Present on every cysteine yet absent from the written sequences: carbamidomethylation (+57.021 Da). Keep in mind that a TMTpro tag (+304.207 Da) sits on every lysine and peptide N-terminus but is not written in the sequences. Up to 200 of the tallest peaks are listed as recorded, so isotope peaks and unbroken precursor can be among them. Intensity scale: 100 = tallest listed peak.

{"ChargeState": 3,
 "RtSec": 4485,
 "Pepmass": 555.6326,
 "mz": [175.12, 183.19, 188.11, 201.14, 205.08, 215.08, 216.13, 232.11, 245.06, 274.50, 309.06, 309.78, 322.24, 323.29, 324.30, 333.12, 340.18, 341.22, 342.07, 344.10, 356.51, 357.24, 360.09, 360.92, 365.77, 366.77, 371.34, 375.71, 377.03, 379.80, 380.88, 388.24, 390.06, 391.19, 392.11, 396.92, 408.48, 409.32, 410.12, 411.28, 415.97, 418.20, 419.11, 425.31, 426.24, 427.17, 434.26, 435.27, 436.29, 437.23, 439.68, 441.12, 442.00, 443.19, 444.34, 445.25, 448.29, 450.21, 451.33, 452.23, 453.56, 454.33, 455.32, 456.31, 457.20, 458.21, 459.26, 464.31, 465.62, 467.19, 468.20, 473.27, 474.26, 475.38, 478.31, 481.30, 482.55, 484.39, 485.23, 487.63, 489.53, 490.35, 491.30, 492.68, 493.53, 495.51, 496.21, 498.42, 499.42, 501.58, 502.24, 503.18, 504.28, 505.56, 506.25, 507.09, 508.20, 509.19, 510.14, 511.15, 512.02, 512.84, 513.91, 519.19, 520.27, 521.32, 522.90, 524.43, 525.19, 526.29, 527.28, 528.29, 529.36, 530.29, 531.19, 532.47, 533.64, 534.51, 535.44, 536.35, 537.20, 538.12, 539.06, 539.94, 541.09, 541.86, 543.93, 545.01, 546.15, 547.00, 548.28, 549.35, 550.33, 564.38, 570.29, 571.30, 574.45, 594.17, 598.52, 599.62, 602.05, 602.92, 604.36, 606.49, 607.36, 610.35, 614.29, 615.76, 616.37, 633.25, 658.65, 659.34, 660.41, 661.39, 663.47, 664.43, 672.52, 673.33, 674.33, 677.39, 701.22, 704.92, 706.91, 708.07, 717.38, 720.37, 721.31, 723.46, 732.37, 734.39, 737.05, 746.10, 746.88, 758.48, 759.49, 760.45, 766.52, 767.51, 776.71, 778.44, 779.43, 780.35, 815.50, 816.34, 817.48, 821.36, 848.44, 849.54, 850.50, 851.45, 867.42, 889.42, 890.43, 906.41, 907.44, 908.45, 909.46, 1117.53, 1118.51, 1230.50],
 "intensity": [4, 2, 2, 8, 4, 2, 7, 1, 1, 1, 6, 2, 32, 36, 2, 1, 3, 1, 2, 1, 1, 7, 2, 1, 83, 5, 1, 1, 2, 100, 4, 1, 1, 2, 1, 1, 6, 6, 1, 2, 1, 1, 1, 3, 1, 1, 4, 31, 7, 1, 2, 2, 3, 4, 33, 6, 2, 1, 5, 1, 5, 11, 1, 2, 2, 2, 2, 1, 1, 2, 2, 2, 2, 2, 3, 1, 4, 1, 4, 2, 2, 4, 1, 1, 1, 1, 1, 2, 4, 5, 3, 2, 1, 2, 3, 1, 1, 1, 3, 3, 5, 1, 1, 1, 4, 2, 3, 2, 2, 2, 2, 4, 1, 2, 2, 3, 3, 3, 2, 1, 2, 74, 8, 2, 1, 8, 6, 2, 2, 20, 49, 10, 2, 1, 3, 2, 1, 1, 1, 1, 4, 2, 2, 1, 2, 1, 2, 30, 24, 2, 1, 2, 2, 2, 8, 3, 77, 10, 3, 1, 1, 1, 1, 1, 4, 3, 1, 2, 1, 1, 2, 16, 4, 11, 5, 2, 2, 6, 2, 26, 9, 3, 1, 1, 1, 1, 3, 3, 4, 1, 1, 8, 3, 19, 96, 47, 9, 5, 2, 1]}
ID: ENPIEDDLIFR
Chance of being right: 99%
Formula: C68[13C]7H118N16[15N]2O24
Theoretical neutral mass: 1663.8742 Da
Intensity explained: 49%
Cleavages seen: 6 of 10
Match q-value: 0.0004
Source protein: Tripartite motif-containing protein 2 (TRIM2, Q9C040)
Residues: 465-475
Assignments:
- y1, 175.12
- y2, 322.24
- b3++ or y5-H2O++, 323.29
- b4++, 379.80
- b1, 434.26
- y3, 435.27
- y3 13C, 436.29
- b5++, 444.34
- y7++, 454.33
- b2 or y4, 548.28
- b8++, 615.76
- y5 or b9-H2O++, 663.47
- b9++, 672.52
- b10++, 746.10
- b4, 758.48
- b4 13C, 759.49
- y6, 778.44
- y6 13C, 779.43
- y7, 907.44
- y7 13C, 908.45

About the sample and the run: The sample was prepared from Homo sapiens. Sample conditions: material: retina (macular punch inferior to fovea); mixed in multiplex: post-mortem interval 12 h and 18 h, 7 donors; fraction: high pH fraction 20% acetonitrile. The protease used was trypsin. The mass spectrometer used was Orbitrap Eclipse, with CID as the fragmentation method. Fragment tolerance: 0.5 m/z.